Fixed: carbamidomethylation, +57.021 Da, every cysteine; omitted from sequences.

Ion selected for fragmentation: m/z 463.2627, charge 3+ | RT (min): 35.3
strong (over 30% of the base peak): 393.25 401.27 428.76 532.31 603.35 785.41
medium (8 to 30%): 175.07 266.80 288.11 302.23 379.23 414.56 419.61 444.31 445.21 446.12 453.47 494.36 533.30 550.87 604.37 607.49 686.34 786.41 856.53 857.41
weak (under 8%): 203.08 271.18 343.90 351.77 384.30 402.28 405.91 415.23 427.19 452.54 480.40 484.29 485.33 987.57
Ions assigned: y1 175.07; y4^2+ 266.80; y2-NH3 271.18; y2 288.11; y5^2+ 302.23; b6^2+ 343.90; y6^2+ 351.77; b7^2+ 393.25; y3 401.27; y3 isotope 402.28; b8^2+ 428.76; b4 484.29; b9^2+ 494.36; y4 532.31; y4 isotope 533.30; b10^2+ 550.87; y5 603.35; y5 isotope 604.37; b11^2+ 607.49; b6 686.34; b7 785.41; b7 isotope 786.41; b8 856.53; b8 isotope 857.41; b9 987.57
Candidate sequences:
1. DRIVSDVAMILR 0.99
Formula: C59H106N18O18S | Monoisotopic mass: 1386.7653 Da | Explained intensity: 82% | Backbone bonds with an ion: 7 of 11 | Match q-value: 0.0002 | From protein: Glycerol-3-phosphate dehydrogenase 2 (glpD2, P9WN79) | Order taken from the database: D1-V4, S5-D6

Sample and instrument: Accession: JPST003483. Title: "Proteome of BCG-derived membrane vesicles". The sample material stems from Mycobacterium tuberculosis variant bovis BCG. The proteomes of membrane vesicles (extracellular vesicles) from Mycobacterium bovis BCG were compared between two culture conditions: static culture in Sauton's medium, used for vaccine production, and planktonic culture in Mueller-Hinton II broth. Two samples came from each condition. Cleavage enzyme: trypsin. MS instrument: LTQ Orbitrap Velos Pro. Fragment m/z values are accurate only to about 0.5.